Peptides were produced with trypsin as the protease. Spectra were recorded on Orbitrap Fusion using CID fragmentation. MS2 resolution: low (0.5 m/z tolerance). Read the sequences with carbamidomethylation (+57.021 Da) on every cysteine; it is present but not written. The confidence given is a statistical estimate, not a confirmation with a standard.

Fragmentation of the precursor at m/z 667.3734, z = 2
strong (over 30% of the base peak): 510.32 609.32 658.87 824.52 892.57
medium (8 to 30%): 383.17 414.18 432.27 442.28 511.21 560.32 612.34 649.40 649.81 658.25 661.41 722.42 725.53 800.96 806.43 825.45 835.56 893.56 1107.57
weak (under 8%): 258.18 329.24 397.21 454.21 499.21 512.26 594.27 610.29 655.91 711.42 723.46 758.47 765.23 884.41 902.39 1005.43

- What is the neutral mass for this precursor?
  Computed: 1332.732 Da. Method: (m/z − 1.00728) × 2.

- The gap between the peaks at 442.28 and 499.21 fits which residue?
  For a gap of 56.93, the match is glycine (G), with residue mass 57.02.

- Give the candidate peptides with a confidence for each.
  AGEAIGLLVPHEK - confident

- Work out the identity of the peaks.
  510.32 is y4, 824.52 is b9, 892.57 is y8, 609.32 is y5, 511.21 is y4 13C, 722.42 is y6, 825.45 is b9 13C, 725.53 is b8, 893.56 is y8 13C, 806.43 is b9-H2O, 658.25 is prec-H2O++, 612.34 is b7, 414.18 is a5, 442.28 is b5, 835.56 is y7, 329.24 is b4, 610.29 is y5 13C, 723.46 is y6 13C, 499.21 is b6

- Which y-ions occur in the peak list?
  y4, y5, y6, y7 and y8.